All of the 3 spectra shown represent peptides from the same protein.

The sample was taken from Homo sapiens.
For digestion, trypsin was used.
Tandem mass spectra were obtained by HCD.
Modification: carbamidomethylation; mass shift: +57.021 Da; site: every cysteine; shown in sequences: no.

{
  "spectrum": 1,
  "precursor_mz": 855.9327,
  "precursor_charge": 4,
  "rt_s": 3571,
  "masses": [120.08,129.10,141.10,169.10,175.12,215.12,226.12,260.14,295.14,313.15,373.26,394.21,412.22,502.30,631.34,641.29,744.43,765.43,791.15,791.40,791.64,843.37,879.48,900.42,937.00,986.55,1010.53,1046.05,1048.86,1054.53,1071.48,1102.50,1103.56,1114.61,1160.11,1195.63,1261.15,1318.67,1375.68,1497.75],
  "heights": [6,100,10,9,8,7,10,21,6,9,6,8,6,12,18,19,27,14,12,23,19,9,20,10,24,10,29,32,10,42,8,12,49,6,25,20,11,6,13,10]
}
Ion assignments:
175.12: y1
373.26: y3
502.30: y4
631.34: y5
744.43: y6
986.55: y8
1114.61: y9
765.43: y12^2
879.48: y14^2
937.00: y15^2
1010.53: y16^2
1046.05: y17^2
1103.56: y18^2
1160.11: y19^2
1195.63: y20^2
1261.15: y21^2
1318.67: y22^2
1375.68: y23^2
1054.53: y28^3
260.14: b2
900.42: b9
1102.50: b11
141.10: PA-CO internal
169.10: PA internal
226.12: PAG internal
313.15: PAGS internal
412.22: PAGSV internal
120.08: imm F
Candidates, best first:
1) MKPAGSVNDMALDAFDLDRMKQEILEEVVR (0.99)

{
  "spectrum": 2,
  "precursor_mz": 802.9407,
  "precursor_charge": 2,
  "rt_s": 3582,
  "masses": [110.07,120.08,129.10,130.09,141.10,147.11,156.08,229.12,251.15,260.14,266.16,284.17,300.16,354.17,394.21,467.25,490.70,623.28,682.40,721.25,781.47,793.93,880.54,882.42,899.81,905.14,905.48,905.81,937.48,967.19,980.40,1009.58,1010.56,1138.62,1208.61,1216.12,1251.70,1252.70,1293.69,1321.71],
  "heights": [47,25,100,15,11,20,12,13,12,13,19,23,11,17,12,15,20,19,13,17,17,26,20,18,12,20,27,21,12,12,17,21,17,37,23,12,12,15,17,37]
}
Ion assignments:
147.11: y1
284.17: y2
682.40: y5
781.47: y6
880.54: y7
1009.58: y8
1138.62: y9
1251.70: y10
354.17: b3
467.25: b4
1208.61: b10
1321.71: b11
129.10: y1-H2O
130.09: y1-NH3
266.16: y2-H2O
793.93: precursor-H2O^2
229.12: EV internal
251.15: LH internal
110.07: imm H
1252.70: y10 13C
Candidates, best first:
1) [Gln->pyro-Glu]-QEILEEVVRELHK (0.99)

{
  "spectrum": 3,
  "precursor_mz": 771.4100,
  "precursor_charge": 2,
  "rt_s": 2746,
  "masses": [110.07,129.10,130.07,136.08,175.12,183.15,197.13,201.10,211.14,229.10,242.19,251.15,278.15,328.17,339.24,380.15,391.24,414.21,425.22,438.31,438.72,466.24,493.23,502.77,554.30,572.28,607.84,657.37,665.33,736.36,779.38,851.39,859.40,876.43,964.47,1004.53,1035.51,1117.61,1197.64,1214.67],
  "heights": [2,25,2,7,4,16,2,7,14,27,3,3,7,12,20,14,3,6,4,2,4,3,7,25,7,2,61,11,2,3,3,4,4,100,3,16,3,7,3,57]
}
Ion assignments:
175.12: y1
466.24: y4
779.38: y7
876.43: y8
438.72: y8^2
1004.53: y9
502.77: y9^2
1117.61: y10
1214.67: y11
607.84: y11^2
657.37: y12^2
229.10: b1
328.17: b2
425.22: b3
859.40: y8-NH3
1197.64: y11-NH3
201.10: a1
183.15: PI-CO internal
197.13: VP internal
211.14: PI internal
242.19: IK internal
339.24: PIK internal
438.31: VPIK internal
Candidates, best first:
1) [Acetyl]-WVPIKPGQQGFSR (0.90)

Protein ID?
Ena/VASP-like protein (EVL, Q9UI08).

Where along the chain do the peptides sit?
WVPIKPGQQGFSR (23-35), MKPAGSVNDMALDAFDLDRMKQEILEEVVR (364-393), QEILEEVVRELHK (385-397).

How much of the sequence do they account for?
47 of 416 residues, which is 11%.